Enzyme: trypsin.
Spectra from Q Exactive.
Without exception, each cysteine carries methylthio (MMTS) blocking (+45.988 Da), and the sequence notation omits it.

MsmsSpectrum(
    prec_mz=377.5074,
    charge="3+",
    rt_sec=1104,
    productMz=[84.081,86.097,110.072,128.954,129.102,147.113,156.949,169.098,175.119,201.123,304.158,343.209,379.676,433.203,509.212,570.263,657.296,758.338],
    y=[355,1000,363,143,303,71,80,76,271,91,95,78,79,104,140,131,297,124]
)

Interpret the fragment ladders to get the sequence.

Converting the precursor at m/z 377.5074 (3+) to neutral mass gives 1129.500 Da.

y-ion ladder, read starting at the C-terminus, from H2O plus a proton (19.018):
y1 175.119: +156.101 = R
y2 304.158: +129.039 = E
y3 433.203: +129.045 = E
y4 570.263: +137.060 = H
y5 657.296: +87.033 = S
y6 758.338: +101.042 = T
From the final y ion to the full peptide (MH+): 372.17 = maybe W + W

These singly charged ions give only part of the sequence: <gap 372.17>TSHEER.

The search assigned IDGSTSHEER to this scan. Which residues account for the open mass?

IDGS accounts for the 372.17 gap (calc. 372.164).
The peptide's calculated mass is 1129.500 Da.

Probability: 0.99
Fragment annotation:
- L/I immonium, 86.097
- H immonium, 110.072
- y1, 175.119
- a2, 201.123
- y2, 304.158
- y6^2+, 379.676
- y3, 433.203
- y9^2+, 509.212
- y4, 570.263
- y5, 657.296
- y6, 758.338